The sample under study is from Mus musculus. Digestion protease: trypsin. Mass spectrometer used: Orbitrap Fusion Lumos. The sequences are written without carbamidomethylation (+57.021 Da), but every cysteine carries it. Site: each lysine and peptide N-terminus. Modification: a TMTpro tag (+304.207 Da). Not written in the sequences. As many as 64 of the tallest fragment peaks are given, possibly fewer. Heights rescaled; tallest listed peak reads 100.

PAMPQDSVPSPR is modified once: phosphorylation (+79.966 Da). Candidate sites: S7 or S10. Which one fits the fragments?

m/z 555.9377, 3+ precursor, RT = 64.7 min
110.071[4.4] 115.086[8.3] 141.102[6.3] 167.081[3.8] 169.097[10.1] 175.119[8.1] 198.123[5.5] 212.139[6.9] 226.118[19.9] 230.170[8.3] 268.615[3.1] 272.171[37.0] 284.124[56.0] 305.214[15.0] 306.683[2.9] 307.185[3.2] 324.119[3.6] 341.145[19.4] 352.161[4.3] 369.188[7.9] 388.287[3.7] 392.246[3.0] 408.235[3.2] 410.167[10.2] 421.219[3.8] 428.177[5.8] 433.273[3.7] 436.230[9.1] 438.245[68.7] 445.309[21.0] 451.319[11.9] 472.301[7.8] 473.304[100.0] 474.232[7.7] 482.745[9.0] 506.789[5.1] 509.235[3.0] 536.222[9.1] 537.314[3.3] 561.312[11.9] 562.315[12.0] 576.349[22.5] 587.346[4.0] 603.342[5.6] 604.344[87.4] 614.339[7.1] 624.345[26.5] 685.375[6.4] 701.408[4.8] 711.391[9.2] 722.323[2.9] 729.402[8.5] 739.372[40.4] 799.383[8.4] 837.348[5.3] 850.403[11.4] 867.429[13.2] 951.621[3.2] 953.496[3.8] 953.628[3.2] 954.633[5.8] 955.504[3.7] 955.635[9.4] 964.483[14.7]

Modification site S10, peptide PAMPQDSVPS[Phospho]PR. Take y4++ at 268.615 and y4+ at 536.222: this evidence fits S10 and not S7.

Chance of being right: 99%
Peaks accounted for: 175.119 -> y1+, 198.123 -> int(PQ-CO), 226.118 -> int(PQ), 268.615 -> y4++, 272.171 -> y2+, 305.214 -> intact tag, 341.145 -> int(PQD), 428.177 -> int(PQDS), 438.245 -> y4-H3PO4+, 445.309 -> a2+, 473.304 -> b2+, 482.745 -> y9-H3PO4++, 536.222 -> y4+, 537.314 -> y5-H3PO4+, 576.349 -> a3+, 604.344 -> b3+, 624.345 -> y6-H3PO4+, 722.323 -> y6+, 739.372 -> y7-H3PO4+, 837.348 -> y7+, 867.429 -> y8-H3PO4+, 964.483 -> y9-H3PO4+